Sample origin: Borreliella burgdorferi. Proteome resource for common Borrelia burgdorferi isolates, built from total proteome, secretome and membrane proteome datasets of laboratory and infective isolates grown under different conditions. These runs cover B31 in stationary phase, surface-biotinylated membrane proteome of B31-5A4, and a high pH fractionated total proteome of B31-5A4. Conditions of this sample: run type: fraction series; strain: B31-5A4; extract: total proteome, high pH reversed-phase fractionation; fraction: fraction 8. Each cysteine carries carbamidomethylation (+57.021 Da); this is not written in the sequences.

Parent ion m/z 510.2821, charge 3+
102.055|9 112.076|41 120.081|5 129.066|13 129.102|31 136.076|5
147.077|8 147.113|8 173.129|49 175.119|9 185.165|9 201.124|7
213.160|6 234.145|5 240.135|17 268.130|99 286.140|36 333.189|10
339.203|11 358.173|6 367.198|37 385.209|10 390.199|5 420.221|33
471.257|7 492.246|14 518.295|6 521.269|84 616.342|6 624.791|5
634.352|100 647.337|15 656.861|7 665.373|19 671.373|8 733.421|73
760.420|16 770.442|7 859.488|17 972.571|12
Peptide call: not identified
Measured neutral mass: 1527.824 Da